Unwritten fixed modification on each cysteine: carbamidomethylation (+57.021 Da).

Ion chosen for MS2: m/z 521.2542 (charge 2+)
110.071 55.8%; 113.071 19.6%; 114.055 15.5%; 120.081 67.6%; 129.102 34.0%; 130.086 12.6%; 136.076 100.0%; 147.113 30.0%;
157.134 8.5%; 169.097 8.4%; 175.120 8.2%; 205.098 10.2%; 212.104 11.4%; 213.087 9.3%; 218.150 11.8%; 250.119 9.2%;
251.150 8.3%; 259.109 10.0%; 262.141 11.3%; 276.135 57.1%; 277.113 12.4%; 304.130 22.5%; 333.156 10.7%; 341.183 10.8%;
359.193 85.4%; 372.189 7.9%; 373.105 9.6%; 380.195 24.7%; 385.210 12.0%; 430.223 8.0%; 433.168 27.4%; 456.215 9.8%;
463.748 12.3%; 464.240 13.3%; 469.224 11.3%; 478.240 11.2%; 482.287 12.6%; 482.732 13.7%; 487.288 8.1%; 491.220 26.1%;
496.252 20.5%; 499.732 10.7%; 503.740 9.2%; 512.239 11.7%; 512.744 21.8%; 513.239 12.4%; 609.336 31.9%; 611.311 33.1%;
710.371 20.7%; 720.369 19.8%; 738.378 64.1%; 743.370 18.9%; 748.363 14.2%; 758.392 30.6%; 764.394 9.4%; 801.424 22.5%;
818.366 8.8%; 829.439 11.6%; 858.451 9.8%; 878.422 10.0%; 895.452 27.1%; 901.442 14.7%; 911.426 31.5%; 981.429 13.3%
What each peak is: y1 (147.113); y2 (262.141); y3 (359.193); y4 (496.252); y5 (609.336); y6 (738.378); y7 (901.442); b2 (304.130); b3 (433.168); y1-H2O (129.102); y1-NH3 (130.086); y3-H2O (341.183); y4-H2O (478.240); y6-H2O (720.369); b5-H2O^2+ (333.156); a1 (113.071); a2 (276.135); precursor-NH3^2+ (512.744); int. PD (213.087); int. LH (251.150); int. ELH (380.195); immonium H (110.071); immonium Y (136.076)
Top candidate: (+26.02)-NYELHPDK
ID confidence: good
Competing matches: none found
Mass error: +1.1 ppm
Bonds covered: 7 of 7

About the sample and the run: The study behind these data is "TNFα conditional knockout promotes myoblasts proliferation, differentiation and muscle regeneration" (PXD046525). The sample comes from Mus musculus. Experimental condition: material: primary myoblasts; genotype: floxed control (Tnf flox); time: 2 days differentiation; extract: cytoplasmic protein fraction. The proteins had been digested by trypsin. Tandem mass spectra were obtained on Orbitrap Exploris 480 by means of HCD fragmentation.